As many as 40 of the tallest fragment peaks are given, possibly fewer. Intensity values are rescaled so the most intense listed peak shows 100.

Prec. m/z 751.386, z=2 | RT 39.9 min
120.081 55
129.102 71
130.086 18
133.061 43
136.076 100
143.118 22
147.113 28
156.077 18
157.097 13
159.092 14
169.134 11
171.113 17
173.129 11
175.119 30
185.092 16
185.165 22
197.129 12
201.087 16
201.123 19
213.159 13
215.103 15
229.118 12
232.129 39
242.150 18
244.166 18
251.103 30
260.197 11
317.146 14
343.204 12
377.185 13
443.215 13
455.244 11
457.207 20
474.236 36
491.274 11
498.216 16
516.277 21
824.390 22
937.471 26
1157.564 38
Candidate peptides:
1) VGSHITGGDIYGIVN (0.90)
Modifications: none
Formula: C66H104N18O22
Calculated monoisotopic mass: 1500.7573 Da
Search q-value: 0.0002
Source protein: V-type proton ATPase catalytic subunit A (Atp6v1a, P50516)
Position in protein: 143-157
Taxon: Mus musculus
Neutral mass: 1500.757 Da
Cleavage: one end was not made by the enzyme
Residues whose order the peaks leave open: V1-G2, S3-D9, Y11-G12
Marked peaks:
129.102  a2
133.061  y1
136.076  immonium Y
157.097  b2
215.103  y2-17
232.129  y2
824.390  b9
937.471  b10
1157.564  b12

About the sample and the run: Sample from Mus musculus. Experimental condition: material: kidney mitochondrial membranes; genotype: wild type; health: healthy; time: age 4-5 weeks. The digesting enzyme was trypsin. Instrument: Q Exactive HF, HCD.